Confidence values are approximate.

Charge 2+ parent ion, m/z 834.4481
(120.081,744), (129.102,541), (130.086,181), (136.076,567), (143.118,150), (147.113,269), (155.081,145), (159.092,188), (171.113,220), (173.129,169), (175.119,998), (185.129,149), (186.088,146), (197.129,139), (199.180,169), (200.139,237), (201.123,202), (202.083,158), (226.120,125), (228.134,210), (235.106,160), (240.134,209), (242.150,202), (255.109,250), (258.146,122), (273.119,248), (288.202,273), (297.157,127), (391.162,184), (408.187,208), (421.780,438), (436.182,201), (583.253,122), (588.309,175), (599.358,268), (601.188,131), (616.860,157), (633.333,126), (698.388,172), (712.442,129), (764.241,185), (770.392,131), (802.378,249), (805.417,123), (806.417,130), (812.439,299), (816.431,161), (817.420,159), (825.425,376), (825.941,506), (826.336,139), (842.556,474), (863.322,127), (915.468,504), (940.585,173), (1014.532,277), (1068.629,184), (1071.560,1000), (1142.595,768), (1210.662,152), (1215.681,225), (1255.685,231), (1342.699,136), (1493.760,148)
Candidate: GGSAYFQDLITALRR
ID confidence: fairly high, 90%
Modifications: none
Explained intensity: 42%
Species: Ectocarpus siliculosus
Observed mass: 1666.882 Da
Stretches of unproven order: G1-S3, Q7-D8, L9-R14
Ion assignments:
175.119 y1
842.556 y7
421.780 y7^2
616.860 y10^2
698.388 y11^2
202.083 b3
273.119 b4
436.182 b5
583.253 b6
826.336 b8
1493.760 b14
599.358 y5-17
712.442 y6-17
1068.629 y9-17
1215.681 y10-17
255.109 b4-18
408.187 a5
825.425 parent-18^2
825.941 parent-17^2
391.162 int. FQD
120.081 F immonium
136.076 Y immonium

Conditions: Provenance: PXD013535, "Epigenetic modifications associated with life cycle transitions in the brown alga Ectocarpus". The material is from Ectocarpus siliculosus. Sample details: strain: Ec32; material: histones from isolated nuclei; extract: acid-extracted histones, SDS-PAGE gel band, protease digest. Protease for the digest: trypsin. Fragment spectra were generated by HCD and measured on Q Exactive HF-X.